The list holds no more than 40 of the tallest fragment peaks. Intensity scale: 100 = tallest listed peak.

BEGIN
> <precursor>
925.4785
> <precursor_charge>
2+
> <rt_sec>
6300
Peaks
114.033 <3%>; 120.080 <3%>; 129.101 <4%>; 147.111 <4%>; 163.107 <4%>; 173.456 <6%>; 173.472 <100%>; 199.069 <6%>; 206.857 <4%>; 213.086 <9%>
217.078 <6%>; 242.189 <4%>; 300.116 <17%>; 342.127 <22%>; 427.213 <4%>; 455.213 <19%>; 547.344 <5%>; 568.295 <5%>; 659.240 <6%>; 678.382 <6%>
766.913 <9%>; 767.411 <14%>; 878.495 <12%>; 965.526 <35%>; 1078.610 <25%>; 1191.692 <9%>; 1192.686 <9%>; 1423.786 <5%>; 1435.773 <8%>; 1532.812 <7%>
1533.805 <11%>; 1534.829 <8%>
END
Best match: DTTPDELLSTVMSTVLK 99%
PTMs: none
Chemical formula: C79H136N18O30S
Precursor error: +1.8 ppm
Neutral mass: 1848.942 Da
Fragment assignments: {"147.111": "y1", "547.344": "y5", "678.382": "y6", "878.495": "y8", "965.526": "y9", "1078.610": "y10", "1191.692": "y11", "1435.773": "y13", "1532.812": "y14", "766.913": "y14++", "217.078": "b2", "659.240": "b6", "129.101": "y1-H2O", "199.069": "b2-H2O", "300.116": "b3-H2O", "213.086": "int. PD", "342.127": "int. PDE", "455.213": "int. PDEL", "568.295": "int. PDELL", "767.411": "y14++ 13C", "1192.686": "y11 13C", "1533.805": "y14 13C"}

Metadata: organism=Labeo rohita. The sample: material: intestine tissue; treatment: vehicle (PBS injection); time: 48 hours post infection. Proteins were proteolysed with trypsin. Acquired on Orbitrap Fusion with HCD.